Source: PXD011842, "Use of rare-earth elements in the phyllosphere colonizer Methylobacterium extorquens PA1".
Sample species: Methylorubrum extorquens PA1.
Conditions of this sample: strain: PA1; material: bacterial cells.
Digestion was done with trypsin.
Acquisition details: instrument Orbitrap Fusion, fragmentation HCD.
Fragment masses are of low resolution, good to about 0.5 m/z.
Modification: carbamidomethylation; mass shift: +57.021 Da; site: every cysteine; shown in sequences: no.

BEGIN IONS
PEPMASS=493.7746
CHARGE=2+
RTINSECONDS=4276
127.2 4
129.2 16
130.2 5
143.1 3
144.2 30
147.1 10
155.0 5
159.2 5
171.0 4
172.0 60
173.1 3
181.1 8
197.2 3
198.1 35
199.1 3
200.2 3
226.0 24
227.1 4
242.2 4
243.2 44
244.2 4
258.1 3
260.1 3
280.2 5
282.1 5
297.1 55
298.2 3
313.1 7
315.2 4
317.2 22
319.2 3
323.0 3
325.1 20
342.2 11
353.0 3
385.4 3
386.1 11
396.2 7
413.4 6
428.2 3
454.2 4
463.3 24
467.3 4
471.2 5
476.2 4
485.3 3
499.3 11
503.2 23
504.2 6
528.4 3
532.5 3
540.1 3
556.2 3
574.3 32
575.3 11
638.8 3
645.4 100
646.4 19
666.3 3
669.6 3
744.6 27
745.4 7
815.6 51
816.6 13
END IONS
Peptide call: [+43.0058]-QAVAAWGLK - high, 85%
Chemical formula: C45H71N13O12 | Calculated monoisotopic mass: 985.5345 Da | Mass error: +0.1 ppm | Cleavages seen: 8 of 8 | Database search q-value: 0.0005 | Order not fixed by the main ion series: none
Fragment matches: 129.2 is y1-H2O, 144.2 is a1, 147.1 is y1, 159.2 is immonium W, 172.0 is b1, 226.0 is b2-NH3, 242.2 is y2-H2O, 243.2 is b2, 260.1 is y2, 317.2 is y3, 325.1 is b3-NH3, 342.2 is b3, 396.2 is b4-NH3, 413.4 is b4, 503.2 is y4, 504.2 is y4 M+1, 574.3 is y5, 575.3 is y5 M+1, 645.4 is y6, 646.4 is y6 M+1, 744.6 is y7, 745.4 is y7 M+1, 815.6 is y8, 816.6 is y8 M+1